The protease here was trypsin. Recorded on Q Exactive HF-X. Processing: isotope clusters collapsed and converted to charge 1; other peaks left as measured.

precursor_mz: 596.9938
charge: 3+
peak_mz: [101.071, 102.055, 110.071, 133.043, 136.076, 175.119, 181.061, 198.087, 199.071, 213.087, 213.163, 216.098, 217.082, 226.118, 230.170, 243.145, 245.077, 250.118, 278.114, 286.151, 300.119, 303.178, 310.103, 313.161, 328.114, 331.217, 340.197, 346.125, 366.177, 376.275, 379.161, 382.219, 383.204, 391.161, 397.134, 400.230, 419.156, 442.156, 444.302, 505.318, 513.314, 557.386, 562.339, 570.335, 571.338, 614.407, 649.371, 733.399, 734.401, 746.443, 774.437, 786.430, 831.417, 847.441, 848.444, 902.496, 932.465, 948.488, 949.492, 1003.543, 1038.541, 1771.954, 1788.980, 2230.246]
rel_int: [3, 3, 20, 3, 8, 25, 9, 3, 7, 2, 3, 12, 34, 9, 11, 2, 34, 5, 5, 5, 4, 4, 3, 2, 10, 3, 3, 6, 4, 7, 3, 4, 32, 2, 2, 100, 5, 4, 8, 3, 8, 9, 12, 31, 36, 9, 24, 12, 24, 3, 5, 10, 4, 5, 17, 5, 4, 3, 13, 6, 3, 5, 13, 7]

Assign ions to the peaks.
y1 at 376.28, y2 at 505.32, y3 at 562.34, y4 at 649.37, y5 at 786.43, b1 at 331.22, b2 at 444.30, b3 at 557.39, b4 at 614.41, b5 at 774.44, b6 at 902.50, b7 at 1003.54, a5 at 746.44, imm Q at 101.07, imm E at 102.06, imm H at 110.07, imm C(cam) at 133.04, cleaved tag at 230.17

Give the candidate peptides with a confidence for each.
(+229.16)-TLIGC(+57.02)QTHSGEK(+229.16)
Probability: 99%

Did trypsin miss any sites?
There are none.